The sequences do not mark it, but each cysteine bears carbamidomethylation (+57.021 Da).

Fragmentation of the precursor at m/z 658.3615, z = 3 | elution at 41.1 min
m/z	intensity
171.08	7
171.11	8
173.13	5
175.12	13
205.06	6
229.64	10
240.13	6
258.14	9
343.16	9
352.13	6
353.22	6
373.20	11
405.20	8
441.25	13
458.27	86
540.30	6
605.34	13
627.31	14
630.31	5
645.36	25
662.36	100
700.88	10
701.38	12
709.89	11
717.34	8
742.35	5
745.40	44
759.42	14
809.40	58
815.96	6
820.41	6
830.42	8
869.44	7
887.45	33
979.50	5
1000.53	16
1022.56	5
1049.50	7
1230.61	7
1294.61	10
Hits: {"VDQLVEPLGPGLKPPEER": "90%"}
Mods: none | Chemical formula: C88H145N23O28 | Intensity explained: 19% | Bond coverage: 8 of 17 | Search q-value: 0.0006 | Source protein: Trifunctional enzyme subunit alpha, mitochondrial (HADHA, P40939) | Species: Homo sapiens
Labelled peaks:
171.08	7	?
171.11	8	?
173.13	5	?
175.12	13	y1
205.06	6	?
229.64	10	?
240.13	6	?
258.14	9	?
343.16	9	b3
352.13	6	?
353.22	6	?
373.20	11	?
405.20	8	?
441.25	13	?
458.27	86	?
540.30	6	y10^2
605.34	13	?
627.31	14	y5
630.31	5	?
645.36	25	y12^2
662.36	100	?
700.88	10	y13-H2O^2
701.38	12	y13-H2O^2 13C
709.89	11	y13^2
717.34	8	?
742.35	5	?
745.40	44	?
759.42	14	y14^2
809.40	58	?
815.96	6	y15^2
820.41	6	?
830.42	8	?
869.44	7	?
887.45	33	?
979.50	5	?
1000.53	16	?
1022.56	5	y9
1049.50	7	?
1230.61	7	?
1294.61	10	?

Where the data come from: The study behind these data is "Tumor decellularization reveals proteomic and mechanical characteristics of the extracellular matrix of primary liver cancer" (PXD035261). Sample: Homo sapiens. Protease: trypsin. Tandem mass spectra were obtained on Orbitrap Fusion Lumos by means of HCD fragmentation.